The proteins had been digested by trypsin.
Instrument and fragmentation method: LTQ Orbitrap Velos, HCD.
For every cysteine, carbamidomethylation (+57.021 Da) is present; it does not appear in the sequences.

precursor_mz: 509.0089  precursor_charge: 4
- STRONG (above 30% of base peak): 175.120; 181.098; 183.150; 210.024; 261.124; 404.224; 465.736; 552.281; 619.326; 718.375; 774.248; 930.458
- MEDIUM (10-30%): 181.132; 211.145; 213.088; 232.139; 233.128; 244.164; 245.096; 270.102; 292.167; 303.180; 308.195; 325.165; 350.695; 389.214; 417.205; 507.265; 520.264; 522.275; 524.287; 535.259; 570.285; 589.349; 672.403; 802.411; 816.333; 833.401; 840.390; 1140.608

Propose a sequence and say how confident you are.
KYPYPM(+15.99)PPLPDEGKTAGR
Probability: 99%

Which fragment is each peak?
m/z 175.12: y1
m/z 183.15: internal PL-CO
m/z 211.15: internal PL
m/z 213.09: internal PD
m/z 232.14: y2
m/z 233.13: internal YP-CO
m/z 245.10: internal PM(+15.99)
m/z 261.12: internal YP
m/z 292.17: b2
m/z 303.18: y3
m/z 308.20: internal PPL
m/z 325.17: b5(2+)
m/z 350.70: y7-H2O(2+)
m/z 389.21: b3
m/z 404.22: y4
m/z 417.21: y8(2+)
m/z 465.74: y9(2+)
m/z 522.28: y10(2+)
m/z 524.29: a4
m/z 535.26: b4-NH3
m/z 552.28: b4
m/z 589.35: y6
m/z 619.33: y12(2+)
m/z 718.38: y7
m/z 833.40: y8
m/z 930.46: y9
m/z 1140.61: y11